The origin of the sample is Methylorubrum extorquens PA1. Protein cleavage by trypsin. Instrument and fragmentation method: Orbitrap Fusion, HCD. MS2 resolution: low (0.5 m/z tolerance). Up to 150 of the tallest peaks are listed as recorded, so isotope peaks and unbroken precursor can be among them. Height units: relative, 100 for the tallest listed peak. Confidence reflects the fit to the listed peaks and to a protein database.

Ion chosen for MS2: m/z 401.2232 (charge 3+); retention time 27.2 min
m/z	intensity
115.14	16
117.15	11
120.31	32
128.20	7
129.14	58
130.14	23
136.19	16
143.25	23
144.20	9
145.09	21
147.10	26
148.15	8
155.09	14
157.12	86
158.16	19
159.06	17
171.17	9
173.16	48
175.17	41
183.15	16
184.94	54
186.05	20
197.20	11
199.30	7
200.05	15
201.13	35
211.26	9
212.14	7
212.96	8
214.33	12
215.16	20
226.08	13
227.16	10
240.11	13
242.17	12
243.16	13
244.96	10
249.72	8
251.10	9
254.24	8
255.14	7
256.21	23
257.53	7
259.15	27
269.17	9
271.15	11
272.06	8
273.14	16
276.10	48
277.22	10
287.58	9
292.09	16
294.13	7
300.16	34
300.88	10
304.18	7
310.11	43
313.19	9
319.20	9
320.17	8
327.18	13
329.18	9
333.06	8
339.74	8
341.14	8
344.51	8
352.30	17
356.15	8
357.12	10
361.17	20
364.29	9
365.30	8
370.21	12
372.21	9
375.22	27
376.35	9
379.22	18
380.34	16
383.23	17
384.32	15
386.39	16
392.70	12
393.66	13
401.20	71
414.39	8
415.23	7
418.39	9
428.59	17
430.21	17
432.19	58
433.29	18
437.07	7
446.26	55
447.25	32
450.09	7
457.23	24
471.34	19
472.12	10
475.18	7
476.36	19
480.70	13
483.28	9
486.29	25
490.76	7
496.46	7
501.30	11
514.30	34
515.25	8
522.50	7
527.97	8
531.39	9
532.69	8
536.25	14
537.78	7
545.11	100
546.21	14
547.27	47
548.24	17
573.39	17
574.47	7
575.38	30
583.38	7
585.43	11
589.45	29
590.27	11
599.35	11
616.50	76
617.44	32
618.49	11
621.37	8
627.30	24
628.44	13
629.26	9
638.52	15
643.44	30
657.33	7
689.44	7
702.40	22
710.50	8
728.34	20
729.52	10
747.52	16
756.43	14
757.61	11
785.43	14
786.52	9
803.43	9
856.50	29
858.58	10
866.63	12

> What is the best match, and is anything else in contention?
IERDLEAVTR
Confidence: 0.99
Also possible: n/a

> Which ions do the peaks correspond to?
y1-H2O: 157.12
y1: 175.17
a2: 215.16
b2: 243.16
y2: 276.10
y3: 375.22
y3 isotope: 376.35
b7++: 414.39
y4: 446.26
b4 or b9++: 514.30
y9++: 545.11
y5: 575.38
b5: 627.30
b5 isotope: 628.44
b6: 756.43
y7: 803.43